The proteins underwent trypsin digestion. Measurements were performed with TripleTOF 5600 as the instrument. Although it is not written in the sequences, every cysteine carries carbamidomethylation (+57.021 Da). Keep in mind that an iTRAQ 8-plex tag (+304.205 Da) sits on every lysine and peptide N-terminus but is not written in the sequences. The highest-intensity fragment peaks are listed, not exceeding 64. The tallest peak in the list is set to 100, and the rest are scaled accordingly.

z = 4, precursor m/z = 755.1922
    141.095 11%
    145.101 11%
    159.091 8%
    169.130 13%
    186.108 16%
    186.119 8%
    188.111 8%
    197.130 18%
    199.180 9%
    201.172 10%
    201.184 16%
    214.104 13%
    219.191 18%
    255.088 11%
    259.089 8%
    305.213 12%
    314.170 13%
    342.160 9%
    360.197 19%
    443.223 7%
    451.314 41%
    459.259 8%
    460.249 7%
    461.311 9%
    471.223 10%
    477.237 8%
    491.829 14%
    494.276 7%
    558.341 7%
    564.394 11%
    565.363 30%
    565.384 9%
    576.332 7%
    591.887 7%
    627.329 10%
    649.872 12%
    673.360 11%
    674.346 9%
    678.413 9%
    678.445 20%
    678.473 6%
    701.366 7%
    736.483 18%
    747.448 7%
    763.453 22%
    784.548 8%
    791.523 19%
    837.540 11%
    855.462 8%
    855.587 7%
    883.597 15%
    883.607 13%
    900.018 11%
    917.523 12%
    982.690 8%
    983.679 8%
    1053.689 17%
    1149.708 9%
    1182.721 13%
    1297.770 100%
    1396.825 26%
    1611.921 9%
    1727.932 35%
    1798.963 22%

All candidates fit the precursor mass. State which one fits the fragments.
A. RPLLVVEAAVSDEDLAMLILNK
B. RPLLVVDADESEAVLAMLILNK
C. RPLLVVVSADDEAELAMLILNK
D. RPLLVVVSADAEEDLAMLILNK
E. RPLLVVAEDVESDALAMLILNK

Option E, RPLLVVAEDVESDALAMLILNK. b and y ion matches: 10 for A, 9 for B, 9 for C, 9 for D and 15 for E.

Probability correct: 0.99
Fragment matches:
305.213 tag ion
451.314 y1+
461.311 b1+
491.829 b6++
565.363 y2+
591.887 b8++
678.445 y3+
763.453 b11++
784.548 b4+
791.523 y4+
855.462 b13-H2O++
883.607 b5+
982.690 b6+
1053.689 b7+
1182.721 b8+
1297.770 b9+
1396.825 b10+
1727.932 b13+
1798.963 b14+